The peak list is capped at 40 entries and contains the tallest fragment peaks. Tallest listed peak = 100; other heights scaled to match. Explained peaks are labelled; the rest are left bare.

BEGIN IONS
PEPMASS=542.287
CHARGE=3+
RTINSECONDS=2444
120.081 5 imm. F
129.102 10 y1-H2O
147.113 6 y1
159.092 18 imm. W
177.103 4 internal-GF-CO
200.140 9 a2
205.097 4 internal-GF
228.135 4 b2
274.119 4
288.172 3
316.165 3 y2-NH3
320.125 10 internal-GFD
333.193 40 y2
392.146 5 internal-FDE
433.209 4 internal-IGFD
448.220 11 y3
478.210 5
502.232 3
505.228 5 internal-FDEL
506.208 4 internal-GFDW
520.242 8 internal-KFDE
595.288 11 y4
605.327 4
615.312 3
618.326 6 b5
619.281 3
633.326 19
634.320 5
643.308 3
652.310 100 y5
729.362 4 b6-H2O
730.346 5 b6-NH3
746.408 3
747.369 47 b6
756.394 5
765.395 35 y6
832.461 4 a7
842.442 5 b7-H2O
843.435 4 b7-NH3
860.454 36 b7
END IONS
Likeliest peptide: NLKFDELIGFDWK
Reliability: high, 99%
Mods: none; Chemical formula: C78H113N17O21; Calculated monoisotopic mass: 1623.8297 Da; Bond coverage: 9 of 12; Protein: H(2)/formate:CoB-CoM heterodisulfide,ferredoxin reductase subunit C2 (hdrC2, Q6LYD7); Taxon: Methanococcus maripaludis; Stretches of unproven order: N1-L2, K3-D5

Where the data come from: Organisms in this study: Nitratidesulfovibrio vulgaris str. Hildenborough and Methanococcus maripaludis S2. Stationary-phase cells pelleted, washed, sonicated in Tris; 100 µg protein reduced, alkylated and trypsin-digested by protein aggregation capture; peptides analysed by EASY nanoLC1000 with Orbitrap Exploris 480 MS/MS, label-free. Conditions of this sample: treatment: monoculture; material: whole cells; medium: CCMA medium, anaerobic, 37 °C; time: stationary phase. The peptides result from digestion with trypsin. Measured on Orbitrap Exploris 480 (HCD).